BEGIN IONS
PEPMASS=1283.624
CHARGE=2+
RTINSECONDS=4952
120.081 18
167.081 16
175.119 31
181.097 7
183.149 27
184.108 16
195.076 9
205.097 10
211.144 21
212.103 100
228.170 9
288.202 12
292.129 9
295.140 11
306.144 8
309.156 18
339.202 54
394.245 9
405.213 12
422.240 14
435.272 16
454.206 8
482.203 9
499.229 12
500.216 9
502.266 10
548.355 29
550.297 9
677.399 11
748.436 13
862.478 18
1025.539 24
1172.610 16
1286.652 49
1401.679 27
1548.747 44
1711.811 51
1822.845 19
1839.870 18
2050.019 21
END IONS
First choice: FGTPNPLQYFDNFYNAELFLR (99%)
Modifications: none | Molecular formula: C123H168N28O33 | Cleavages seen: 17 of 20 | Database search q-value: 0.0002 | Source protein: SPFH domain-containing protein (TDE_2485, Q73JS5)
Annotation: Imm-F at 120.081; y1 at 175.119; internal PL-CO at 183.149; internal PN-CO at 184.108; b2 at 205.097; internal PL at 211.144; internal PN at 212.103; y2 at 288.202; internal QY at 292.129; b3 at 306.144; internal PNP at 309.156; internal PLQ at 339.202; internal LQY at 405.213; internal PNPL at 422.240; y3 at 435.272; b5-H2O at 499.229; b5-NH3 at 500.216; internal PLQY at 502.266; y4 at 548.355; internal PNPLQ at 550.297; y5 at 677.399; y6 at 748.436; y7 at 862.478; y8 at 1025.539; y9 at 1172.610; y10 at 1286.652; y11 at 1401.679; y12 at 1548.747; y13 at 1711.811; y14-NH3 at 1822.845; y14 at 1839.870; y16 at 2050.019

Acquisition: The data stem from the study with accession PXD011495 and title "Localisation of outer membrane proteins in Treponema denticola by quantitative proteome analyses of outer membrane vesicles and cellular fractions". Organism of origin: Treponema denticola ATCC 35405. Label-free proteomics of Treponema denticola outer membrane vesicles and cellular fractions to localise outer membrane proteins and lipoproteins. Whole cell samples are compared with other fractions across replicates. Sample conditions: strain: ATCC 35405. The digest was prepared with trypsin. Mass spectrometer used: Q Exactive.